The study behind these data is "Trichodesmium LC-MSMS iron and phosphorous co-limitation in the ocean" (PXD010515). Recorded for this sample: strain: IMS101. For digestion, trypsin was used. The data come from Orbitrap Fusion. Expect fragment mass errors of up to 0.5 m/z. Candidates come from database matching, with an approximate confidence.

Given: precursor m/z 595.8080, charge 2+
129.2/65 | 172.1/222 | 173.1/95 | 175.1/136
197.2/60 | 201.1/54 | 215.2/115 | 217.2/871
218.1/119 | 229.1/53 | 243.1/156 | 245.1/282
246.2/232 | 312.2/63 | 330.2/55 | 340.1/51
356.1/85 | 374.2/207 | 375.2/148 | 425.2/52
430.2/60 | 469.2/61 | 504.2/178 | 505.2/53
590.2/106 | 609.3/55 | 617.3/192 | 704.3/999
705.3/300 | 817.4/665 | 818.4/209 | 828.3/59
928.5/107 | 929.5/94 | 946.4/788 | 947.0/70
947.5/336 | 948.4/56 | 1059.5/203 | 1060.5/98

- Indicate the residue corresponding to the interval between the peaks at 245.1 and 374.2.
  The gap is 129.1, which matches glutamate (E), residue mass 129.0.

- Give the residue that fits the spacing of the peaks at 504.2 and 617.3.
  The distance between the peaks is 113.1, which fits the residue mass of leucine or isoleucine (L/I), 113.1.

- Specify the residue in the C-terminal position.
  R, arginine.

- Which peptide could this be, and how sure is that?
  1. MLEISLEEAR, probability 99%

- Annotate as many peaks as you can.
  - 175.1: y(1)
- 375.2: y(3)
- 504.2: y(4)
- 617.3: y(5)
- 704.3: y(6)
- 817.4: y(7)
- 946.4: y(8)
- 1059.5: y(9)
- 245.1: b(2)
- 374.2: b(3)
- 229.1: y(2)-NH3
- 928.5: y(8)-H2O
- 356.1: b(3)-H2O
- 469.2: b(4)-H2O
- 217.2: a(2)
- 505.2: y(4) iso1
- 705.3: y(6) iso1
- 818.4: y(7) iso1
- 1060.5: y(9) iso1

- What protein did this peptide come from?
  ATPase AAA-2 (Tery_3380, Q10Z43), residues 87 to 96.

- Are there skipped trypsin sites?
  No missed sites.